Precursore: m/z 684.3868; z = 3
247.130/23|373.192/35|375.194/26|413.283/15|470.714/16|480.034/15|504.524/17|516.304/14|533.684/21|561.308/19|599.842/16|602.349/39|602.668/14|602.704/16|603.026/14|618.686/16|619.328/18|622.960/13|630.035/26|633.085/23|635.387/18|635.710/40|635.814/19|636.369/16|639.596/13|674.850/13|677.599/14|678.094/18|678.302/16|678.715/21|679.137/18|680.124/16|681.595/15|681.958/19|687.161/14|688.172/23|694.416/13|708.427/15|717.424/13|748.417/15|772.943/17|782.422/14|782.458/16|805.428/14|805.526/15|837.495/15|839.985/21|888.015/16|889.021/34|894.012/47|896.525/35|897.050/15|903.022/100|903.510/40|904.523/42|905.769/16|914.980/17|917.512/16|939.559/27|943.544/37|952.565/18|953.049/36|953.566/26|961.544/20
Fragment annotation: 247.130: y2+, 602.349: y11++, 839.985: y15++, 896.525: y16++, 373.192: b3+, 619.328: b5+, 961.544: b8+, 903.022: b16++, 952.565: b17++, 888.015: y16-NH3++, 943.544: b8-H2O+, 772.943: b14-H2O++, 894.012: b16-H2O++, 678.715: p-NH3+++
First choice: MQIFVKTLTGKTITLEVE (90%)
Mods: none | Formula: C93H159N21O28S | Monoisotopic mass: 2050.1384 Da | Explained intensity: 32% | Bond coverage: 7 of 17 | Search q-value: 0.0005 | Measured neutral mass: 2050.139 Da

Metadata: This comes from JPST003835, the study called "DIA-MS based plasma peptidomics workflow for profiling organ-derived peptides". The sample derives from Mus musculus. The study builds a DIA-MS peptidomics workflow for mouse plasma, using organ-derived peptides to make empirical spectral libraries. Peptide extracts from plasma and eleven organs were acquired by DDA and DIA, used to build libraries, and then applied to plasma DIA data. No enzymatic digestion preceded the measurement of these peptides. Instrument of acquisition: timsTOF HT.